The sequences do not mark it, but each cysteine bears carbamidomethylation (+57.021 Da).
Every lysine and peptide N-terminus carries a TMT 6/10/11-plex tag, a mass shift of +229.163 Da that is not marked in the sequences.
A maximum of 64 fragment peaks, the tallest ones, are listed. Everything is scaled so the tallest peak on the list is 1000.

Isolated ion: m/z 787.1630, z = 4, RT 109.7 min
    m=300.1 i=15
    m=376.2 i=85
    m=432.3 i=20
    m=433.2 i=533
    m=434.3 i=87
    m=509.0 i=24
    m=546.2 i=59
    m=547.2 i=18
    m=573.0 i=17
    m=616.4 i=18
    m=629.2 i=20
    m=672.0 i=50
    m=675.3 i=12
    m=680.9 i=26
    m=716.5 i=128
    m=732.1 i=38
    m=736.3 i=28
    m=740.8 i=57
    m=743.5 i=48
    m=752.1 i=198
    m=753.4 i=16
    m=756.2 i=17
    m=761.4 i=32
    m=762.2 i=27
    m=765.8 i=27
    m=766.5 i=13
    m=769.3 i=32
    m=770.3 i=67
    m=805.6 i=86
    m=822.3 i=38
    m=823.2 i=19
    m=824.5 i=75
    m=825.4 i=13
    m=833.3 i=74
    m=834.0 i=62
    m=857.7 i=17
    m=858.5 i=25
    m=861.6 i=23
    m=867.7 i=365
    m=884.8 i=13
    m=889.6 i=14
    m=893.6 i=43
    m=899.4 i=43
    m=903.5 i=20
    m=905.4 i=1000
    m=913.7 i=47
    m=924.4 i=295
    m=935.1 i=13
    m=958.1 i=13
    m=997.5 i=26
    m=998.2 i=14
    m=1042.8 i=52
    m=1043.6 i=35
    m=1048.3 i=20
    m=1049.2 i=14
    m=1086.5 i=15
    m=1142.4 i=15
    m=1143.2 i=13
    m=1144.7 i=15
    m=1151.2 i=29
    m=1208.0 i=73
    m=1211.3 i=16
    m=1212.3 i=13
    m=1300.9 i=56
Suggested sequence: TLAQLFLQSEAAYCCVSELGELGK
Chance of being right: 99%
Modifications: only the fixed ones | Molecular formula: C133[13C]8H227N31[15N]2O43S2 | Monoisotopic mass: 3144.6241 Da | Error: -0.4 ppm | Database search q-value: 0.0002 | From protein: V-type proton ATPase 116 kDa subunit a 1 (Atp6v0a1, Q9Z1G4) | Species: Mus musculus | Measured neutral mass: 3144.623 Da | Specificity: one end was not made by the enzyme | Order not shown by the fragments: T1-F6, L7-E10, C14-V16, S17-E18, L19-E21
Peak labels: {"376.2": "y1+", "433.2": "y2+", "546.2": "y3+", "740.8": "y11++", "822.3": "y12++", "893.6": "y14++", "903.5": "b6+", "716.5": "b11++", "752.1": "b12++", "833.3": "b13++", "1042.8": "b16++", "1151.2": "b18++", "824.5": "b13-H2O++", "434.3": "y2+ isotope", "547.2": "y3+ isotope"}

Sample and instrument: Taxonomy: Mus musculus. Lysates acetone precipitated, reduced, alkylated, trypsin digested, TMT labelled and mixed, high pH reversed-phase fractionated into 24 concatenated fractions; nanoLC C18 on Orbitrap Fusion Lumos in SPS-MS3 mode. For digestion, trypsin was used. Fragmented by CID. Low-resolution MS/MS; allow 0.5 m/z on fragment masses.